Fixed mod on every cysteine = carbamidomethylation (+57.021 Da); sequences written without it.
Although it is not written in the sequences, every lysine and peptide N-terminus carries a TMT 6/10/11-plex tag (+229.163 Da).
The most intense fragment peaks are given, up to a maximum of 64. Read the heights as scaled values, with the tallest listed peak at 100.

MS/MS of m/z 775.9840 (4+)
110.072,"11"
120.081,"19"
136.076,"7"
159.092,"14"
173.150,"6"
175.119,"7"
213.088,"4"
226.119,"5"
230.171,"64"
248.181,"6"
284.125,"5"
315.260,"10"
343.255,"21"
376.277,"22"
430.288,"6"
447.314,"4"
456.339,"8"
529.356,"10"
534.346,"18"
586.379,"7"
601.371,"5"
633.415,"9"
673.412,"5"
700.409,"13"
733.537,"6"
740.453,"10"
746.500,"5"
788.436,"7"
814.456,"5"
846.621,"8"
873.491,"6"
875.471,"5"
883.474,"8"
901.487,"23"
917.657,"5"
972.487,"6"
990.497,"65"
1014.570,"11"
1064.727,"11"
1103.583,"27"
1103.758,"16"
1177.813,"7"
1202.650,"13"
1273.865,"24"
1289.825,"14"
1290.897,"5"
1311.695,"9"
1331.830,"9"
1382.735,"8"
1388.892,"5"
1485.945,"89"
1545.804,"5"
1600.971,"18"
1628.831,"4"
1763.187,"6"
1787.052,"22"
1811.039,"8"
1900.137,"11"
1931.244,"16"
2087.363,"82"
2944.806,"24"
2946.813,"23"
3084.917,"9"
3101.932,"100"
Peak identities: 376.277 is y1+, 733.537 is y2+, 846.621 is y3+, 917.657 is y4+, 1064.727 is y5+, 1177.813 is y6+, 1290.897 is y7+, 1763.187 is y9+, 2087.363 is y12+, 343.255 is b1+, 456.339 is b2+, 700.409 is b4+, 814.456 is b5+, 901.487 is b6+, 1014.570 is b7+, 1811.039 is b12+, 1273.865 is y7-NH3+, 1388.892 is y8-NH3+, 883.474 is b6-H2O+, 315.260 is a1+, 873.491 is a6+, 586.379 is internal-KDI, 120.081 is F immonium, 230.171 is tag ion
Peptide candidates:
1. ILEDNSIPQVKDIIFAIKK (confidence 99%)
Modifications: only the fixed ones
Calculated mass: 3099.9083 Da
Intensity explained: 37%
Cleavages seen: 14 of 18
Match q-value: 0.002
Protein's organism: Homo sapiens
Observed mass: 3099.907 Da
Residues the ladder does not order: E3-D4, P8-V10, K11-D12

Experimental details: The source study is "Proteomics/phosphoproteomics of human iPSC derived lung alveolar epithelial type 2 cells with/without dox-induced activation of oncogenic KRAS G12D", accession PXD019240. Species sampled: Homo sapiens. Sample conditions: strain: iPSC line with NKX2-1 GFP and SFTPC tdTomato reporters; material: iPSC-derived alveolar epithelial type 2 cells; genotype: doxycycline-inducible KRAS G12D in AAVS1; extract: whole proteome; tmt mix: doxycycline vs vehicle. Proteolysis was carried out with trypsin. MS/MS acquired on Q Exactive HF-X. Processing: isotope clusters collapsed and converted to charge 1; other peaks left as measured.